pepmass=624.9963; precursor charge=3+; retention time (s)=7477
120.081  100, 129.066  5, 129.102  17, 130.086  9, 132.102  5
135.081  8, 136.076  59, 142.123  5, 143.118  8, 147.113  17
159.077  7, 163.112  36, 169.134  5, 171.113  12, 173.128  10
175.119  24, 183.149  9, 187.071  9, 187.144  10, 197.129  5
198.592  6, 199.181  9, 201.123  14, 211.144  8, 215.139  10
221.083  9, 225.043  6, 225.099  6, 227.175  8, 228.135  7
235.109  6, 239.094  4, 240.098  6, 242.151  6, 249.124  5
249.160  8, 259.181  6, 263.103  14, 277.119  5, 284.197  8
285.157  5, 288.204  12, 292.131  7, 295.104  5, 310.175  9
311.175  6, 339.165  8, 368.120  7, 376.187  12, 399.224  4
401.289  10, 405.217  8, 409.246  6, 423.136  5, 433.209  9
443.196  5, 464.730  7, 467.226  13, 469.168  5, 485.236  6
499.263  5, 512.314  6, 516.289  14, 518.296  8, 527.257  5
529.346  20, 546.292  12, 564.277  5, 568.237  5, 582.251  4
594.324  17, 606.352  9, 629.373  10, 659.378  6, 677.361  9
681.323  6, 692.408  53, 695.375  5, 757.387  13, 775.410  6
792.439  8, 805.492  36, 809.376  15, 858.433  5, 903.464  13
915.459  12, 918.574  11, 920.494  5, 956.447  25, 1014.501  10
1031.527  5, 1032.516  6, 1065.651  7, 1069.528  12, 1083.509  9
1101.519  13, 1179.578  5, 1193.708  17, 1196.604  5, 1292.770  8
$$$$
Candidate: FDIIGIIGEGTYGQVYK (prob. 99%)
Chemical formula: C88H133N19O26
Calculated mass: 1871.9669 Da
Mass error: +0.1 ppm
Share of listed intensity explained: 33%
Cleavages seen: 12 of 16
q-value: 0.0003
Precursor neutral mass: 1871.967 Da
Order not fixed by the main ion series: F1-D2, I4-G5, G8-E9, G13-Q14
Fragment annotation: 120.08 imm. F; 129.10 y1-H2O; 130.09 y1-NH3; 136.08 imm. Y; 147.11 y1; 235.11 a2; 263.10 b2; 284.20 int(IIG); 285.16 int(GQV); 310.18 y2; 376.19 b3; 399.22 int(DIIG); 409.25 y3; 518.30 a5; 546.29 b5; 594.32 y5; 659.38 b6; 757.39 y6; 858.43 y7; 915.46 y8; 1083.51 y10-H2O; 1101.52 y10; 1196.60 y11-H2O
Probably co-isolated: LTDDHVQFLIYQILR/3 at m/z 625.35, with 175.12 y1; 215.14 b2; 288.20 y2; 401.29 y3; 529.35 y4; 582.25 b5; 681.32 b6; 692.41 y5; 805.49 y6; 809.38 b7; 918.57 y7; 956.45 b8; 1065.65 y8; 1069.53 b9; 1193.71 y9; 1292.77 y10

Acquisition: Sample from Homo sapiens. Conditions of this sample: strain: MOLM-14; material: cells; genotype: NRAS G12C; extract: multiplexed kinase inhibitor bead enrichment. Protease for the digest: trypsin. Instrument = Q Exactive HF; fragmentation = HCD.